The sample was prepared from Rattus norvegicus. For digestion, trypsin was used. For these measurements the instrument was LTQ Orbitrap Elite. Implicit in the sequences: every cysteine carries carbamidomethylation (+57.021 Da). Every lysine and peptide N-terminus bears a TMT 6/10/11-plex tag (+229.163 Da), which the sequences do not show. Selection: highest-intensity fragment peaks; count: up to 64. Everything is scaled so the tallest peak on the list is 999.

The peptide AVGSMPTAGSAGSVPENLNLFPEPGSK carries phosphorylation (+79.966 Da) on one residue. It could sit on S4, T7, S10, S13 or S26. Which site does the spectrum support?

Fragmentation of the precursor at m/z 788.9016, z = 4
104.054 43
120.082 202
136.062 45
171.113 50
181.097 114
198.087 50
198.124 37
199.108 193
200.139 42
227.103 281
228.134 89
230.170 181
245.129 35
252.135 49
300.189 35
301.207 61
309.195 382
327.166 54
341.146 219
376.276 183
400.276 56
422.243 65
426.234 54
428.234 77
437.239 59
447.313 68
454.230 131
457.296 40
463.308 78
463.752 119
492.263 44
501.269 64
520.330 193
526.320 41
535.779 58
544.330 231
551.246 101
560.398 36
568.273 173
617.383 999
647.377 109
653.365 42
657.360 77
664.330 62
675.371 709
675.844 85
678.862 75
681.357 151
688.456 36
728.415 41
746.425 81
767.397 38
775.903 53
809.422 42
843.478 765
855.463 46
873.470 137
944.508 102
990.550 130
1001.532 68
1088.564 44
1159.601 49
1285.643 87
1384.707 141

Looking at b10 at 1088.564 and b11 at 1159.601, the match is with S13, not with S10. The observation of b7 at 873.470, b8 at 944.508 and b9 at 1001.532 is consistent with S13 and inconsistent with T7. It is S13, and not S4, that fits b4 at 544.330, b5 at 675.371 and b7 at 873.470. Assigned site S13: AVGSMPTAGSAGS(+79.97)VPENLNLFPEPGSK.

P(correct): 0.95
Matched peaks:
376.276  y1
463.308  y2
520.330  y3
617.383  y4
309.195  y4++
746.425  y5
843.478  y6
422.243  y6++
990.550  y7
301.207  b1
400.276  b2
457.296  b3
544.330  b4
675.371  b5
873.470  b7
944.508  b8
1001.532  b9
1088.564  b10
1159.601  b11
300.189  y4-H2O++
728.415  y5-H2O
526.320  b4-H2O
657.360  b5-H2O
855.463  b7-H2O
1285.643  b13-H3PO4
1384.707  b14-H3PO4
647.377  a5
171.113  PT-CO internal
181.097  PT-H2O internal
199.108  PT internal
200.139  NL-CO internal
227.103  PE internal
228.134  NL internal
245.129  FP internal
327.166  PTAG internal
341.146  PEN internal
454.230  PENL internal
568.273  PENLN internal
681.357  PENLNL internal
104.054  immonium M
120.082  immonium F
230.170  whole tag